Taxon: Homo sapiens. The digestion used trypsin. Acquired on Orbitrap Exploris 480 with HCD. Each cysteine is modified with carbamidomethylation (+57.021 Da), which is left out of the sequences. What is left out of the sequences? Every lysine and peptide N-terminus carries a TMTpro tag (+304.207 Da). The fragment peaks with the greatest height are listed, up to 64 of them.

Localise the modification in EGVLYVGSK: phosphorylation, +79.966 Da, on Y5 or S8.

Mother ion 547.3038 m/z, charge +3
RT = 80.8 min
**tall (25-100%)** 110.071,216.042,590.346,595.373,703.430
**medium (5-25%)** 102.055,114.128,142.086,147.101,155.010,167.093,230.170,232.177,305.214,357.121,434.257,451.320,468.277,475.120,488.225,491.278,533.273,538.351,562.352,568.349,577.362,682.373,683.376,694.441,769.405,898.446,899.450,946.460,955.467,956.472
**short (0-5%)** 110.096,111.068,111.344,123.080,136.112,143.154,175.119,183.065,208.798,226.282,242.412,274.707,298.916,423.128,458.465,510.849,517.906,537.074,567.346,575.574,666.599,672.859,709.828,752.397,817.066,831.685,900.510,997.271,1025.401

Ion evidence (y2 at 538.351, y3 at 595.373 and b5 at 946.460) fits Y5, not S8. The modification is assigned to Y5: EGVLY[+79.9663]VGSK.

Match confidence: 0.99
Peak annotations: 451.32: y1 | 538.35: y2 | 595.37: y3 | 694.44: y4 | 434.26: b1 | 491.28: b2 | 590.35: b3 | 703.43: b4 | 946.46: b5 | 577.36: y3-H2O | 562.35: a3 | 102.06: E immonium | 216.04: Y(ph) immonium | 305.21: tag ion